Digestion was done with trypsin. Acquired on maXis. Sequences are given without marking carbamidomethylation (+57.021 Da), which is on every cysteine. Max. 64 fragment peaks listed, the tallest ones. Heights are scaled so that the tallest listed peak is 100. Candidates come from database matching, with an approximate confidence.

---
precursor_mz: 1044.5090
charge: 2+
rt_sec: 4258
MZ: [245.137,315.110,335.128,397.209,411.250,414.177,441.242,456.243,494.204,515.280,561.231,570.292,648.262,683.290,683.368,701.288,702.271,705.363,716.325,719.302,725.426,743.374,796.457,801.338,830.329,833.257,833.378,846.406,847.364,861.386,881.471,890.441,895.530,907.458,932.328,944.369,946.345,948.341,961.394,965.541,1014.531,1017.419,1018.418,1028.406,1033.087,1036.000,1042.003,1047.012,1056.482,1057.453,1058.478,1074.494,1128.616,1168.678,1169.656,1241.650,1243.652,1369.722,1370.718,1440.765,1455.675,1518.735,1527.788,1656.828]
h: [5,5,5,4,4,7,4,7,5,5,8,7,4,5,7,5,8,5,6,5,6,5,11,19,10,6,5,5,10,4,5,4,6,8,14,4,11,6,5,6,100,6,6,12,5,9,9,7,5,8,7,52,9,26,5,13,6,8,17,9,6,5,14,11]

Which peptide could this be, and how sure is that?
{"MNSVESAQNIPSFLEFFK": "near certain, 99%"}

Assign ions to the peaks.
* 441.242 = y(3)+
* 570.292 = y(4)+
* 683.368 = y(5)+
* 1014.531 = y(8)+
* 1241.650 = y(10)+
* 1369.722 = y(11)+
* 1440.765 = y(12)+
* 1527.788 = y(13)+
* 1656.828 = y(14)+
* 561.231 = b(5)+
* 648.262 = b(6)+
* 719.302 = b(7)+
* 847.364 = b(8)+
* 961.394 = b(9)+
* 1074.494 = b(10)+
* 1518.735 = b(14)+
* 315.110 = b(3)-H2O+
* 414.177 = b(4)-H2O+
* 701.288 = b(7)-H2O+
* 702.271 = b(7)-NH3+
* 830.329 = b(8)-NH3+
* 944.369 = b(9)-NH3+
* 1056.482 = b(10)-H2O+
* 1057.453 = b(10)-NH3+
* 1036.000 = parent-NH3++

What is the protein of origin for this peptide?
Phosphatidylserine decarboxylase proenzyme 3 (PSD3, A4GNA8), residues 378 to 395 (shared; other genes: 2).

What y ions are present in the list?
y3, y4, y5, y8, y10, y11, y12, y13 and y14.

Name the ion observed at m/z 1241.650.
At m/z 1241.650 the ion is y(10)+, which denotes the last 10 residues (NIPSFLEFFK), charge 1+.